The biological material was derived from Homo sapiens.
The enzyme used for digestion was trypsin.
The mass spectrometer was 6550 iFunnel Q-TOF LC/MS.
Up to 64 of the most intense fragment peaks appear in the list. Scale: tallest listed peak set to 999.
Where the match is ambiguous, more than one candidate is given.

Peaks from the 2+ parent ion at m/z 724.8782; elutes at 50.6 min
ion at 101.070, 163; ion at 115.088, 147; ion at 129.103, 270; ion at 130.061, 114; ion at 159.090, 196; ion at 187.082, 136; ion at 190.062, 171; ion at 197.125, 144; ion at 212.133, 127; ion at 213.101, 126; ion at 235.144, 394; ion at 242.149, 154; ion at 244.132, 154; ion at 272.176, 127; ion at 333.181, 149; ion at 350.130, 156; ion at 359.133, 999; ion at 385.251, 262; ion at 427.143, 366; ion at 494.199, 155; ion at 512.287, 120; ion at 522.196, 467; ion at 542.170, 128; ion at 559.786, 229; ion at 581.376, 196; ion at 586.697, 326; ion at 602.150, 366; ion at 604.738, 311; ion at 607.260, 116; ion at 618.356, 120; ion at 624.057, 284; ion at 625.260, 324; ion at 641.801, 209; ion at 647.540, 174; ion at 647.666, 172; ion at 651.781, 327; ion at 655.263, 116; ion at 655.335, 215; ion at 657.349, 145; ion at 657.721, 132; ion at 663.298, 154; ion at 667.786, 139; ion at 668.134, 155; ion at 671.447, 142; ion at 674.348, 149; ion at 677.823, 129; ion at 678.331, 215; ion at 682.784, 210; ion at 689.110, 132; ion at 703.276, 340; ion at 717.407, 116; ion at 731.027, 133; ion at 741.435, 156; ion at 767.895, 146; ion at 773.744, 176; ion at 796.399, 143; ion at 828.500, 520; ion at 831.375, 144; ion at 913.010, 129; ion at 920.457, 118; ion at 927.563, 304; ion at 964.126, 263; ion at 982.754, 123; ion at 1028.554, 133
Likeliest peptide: (carb)-WEYVPLGPFLGK (40%)
Fragment assignments:
129.103  y1-H2O
159.090  W immonium
359.133  b2
494.199  a3
512.287  internal-PLGPF
522.196  b3
618.356  y6
828.500  y8
927.563  y9